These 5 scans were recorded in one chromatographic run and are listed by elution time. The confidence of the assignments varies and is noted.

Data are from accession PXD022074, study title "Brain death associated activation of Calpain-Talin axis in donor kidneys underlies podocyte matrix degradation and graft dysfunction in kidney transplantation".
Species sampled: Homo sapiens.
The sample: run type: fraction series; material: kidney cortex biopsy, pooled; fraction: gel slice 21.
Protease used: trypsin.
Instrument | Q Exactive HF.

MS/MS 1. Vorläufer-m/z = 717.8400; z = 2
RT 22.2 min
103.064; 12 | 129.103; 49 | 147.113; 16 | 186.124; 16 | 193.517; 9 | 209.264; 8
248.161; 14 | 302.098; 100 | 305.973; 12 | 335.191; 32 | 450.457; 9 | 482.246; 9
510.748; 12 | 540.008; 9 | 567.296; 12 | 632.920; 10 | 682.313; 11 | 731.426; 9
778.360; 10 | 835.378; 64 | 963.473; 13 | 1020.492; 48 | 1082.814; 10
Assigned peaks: 302.10 [b3]; 835.38 [y8]; 129.10 [y1-H2O]; 1020.49 [y10]; 335.19 [y3]; 147.11 [y1]; 186.12 [internal GK]; 248.16 [y2]; 963.47 [y9]; 567.30 [y11++]; 510.75 [y10++]; 682.31 [y13++]; 778.36 [y7]; 482.25 [y9++]
Match: ADDLGKGGNEE(+14.02)STK
Reliability: 45%
Alternatives: ADDLGKGGNE(+14.02)ESTK 45%
The doubt is over which residue is modified.
Protein's organism: Homo sapiens | Precursor neutral mass: 1433.665 Da

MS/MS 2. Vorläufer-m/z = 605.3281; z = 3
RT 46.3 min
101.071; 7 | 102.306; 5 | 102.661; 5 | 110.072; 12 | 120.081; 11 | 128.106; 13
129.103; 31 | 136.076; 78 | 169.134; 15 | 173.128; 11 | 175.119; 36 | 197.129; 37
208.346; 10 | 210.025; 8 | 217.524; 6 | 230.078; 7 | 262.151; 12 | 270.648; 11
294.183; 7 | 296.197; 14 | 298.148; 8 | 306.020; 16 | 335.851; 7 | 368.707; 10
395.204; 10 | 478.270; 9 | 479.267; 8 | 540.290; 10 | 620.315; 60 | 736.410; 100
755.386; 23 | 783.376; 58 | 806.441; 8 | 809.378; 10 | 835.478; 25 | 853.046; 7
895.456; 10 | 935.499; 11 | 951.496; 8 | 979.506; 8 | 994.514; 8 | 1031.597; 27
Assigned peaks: 736.41 [y6]; 136.08 [imm Y]; 620.32 [b5]; 783.38 [b6]; 197.13 [internal PV]; 175.12 [y1]; 1031.60 [y9]; 835.48 [y7]; 755.39 [a6]; 169.13 [internal PV-CO]; 296.20 [internal PVV]; 110.07 [imm H]; 270.65 [y4++]; 368.71 [y6++]; 395.20 [b3]; 540.29 [y4]; 979.51 [b8]; 298.15 [b2]; 101.07 [imm Q]
Match: (+26.02)-RDPPQYPVVPVHLDR
Reliability: 85%
Intensity explained: 71% | Protein's organism: Homo sapiens | Precursor neutral mass: 1812.962 Da

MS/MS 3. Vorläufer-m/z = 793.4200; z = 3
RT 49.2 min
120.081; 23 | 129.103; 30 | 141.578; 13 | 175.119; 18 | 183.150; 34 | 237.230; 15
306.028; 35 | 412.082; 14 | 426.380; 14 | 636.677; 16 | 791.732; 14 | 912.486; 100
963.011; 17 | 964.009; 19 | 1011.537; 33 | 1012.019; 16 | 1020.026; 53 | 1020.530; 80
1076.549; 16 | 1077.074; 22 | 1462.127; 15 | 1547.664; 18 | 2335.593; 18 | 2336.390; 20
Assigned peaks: 912.49 [y15++]; 1020.53 [y17++]; 120.08 [imm F]; 1077.07 [y18++]; 175.12 [y1]; 963.01 [y16++]
Match: GAPLN(+0.98)TPVTEDRFGILTEKYR
Reliability: 60%
Alternatives: GAPLNTPVTEDRFGILTEKYR picked at isotope +1 30%
Either deamidation, or the instrument picked a heavier isotope.
Protein's organism: Homo sapiens | Precursor neutral mass: 2377.238 Da

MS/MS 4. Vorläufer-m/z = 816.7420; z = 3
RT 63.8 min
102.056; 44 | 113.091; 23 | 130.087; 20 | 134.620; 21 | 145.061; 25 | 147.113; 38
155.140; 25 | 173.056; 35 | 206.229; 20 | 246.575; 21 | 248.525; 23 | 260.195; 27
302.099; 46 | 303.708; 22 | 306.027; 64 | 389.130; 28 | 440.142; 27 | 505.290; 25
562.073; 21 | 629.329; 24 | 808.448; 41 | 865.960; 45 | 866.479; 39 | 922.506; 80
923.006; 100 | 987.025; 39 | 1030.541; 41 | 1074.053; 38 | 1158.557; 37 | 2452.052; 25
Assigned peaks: 923.01 [y17++ isotope]; 922.51 [y17++]; 302.10 [b3]; 865.96 [y16++]; 102.06 [imm E]; 808.45 [y15++]; 1030.54 [y19++]; 987.03 [y18++]; 147.11 [y1]; 1074.05 [y20++]; 1158.56 [y22-NH3++]; 173.06 [b2]; 389.13 [b4]; 260.20 [y2]; 505.29 [y5]; 145.06 [a2]; 130.09 [y1-NH3]
Match: N(+0.98)GESSELDLQGIRIDSDISGTLK
Reliability: 90%
Intensity explained: 67% | Protein's organism: Homo sapiens | Precursor neutral mass: 2447.204 Da

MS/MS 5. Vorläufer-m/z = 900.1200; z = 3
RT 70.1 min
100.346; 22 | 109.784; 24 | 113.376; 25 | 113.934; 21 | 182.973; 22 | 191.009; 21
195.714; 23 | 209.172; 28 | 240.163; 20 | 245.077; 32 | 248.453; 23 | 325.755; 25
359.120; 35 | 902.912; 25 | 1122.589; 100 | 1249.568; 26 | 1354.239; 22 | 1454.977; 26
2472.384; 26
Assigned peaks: 1122.59 [y10]; 359.12 [b3]; 245.08 [b2]
Match: DENVC(+57.02)NFLEGGLLIGGSDNKLIYR picked at isotope +2
Reliability: 55%
Precursor neutral mass: 2697.338 Da (M+2 peak)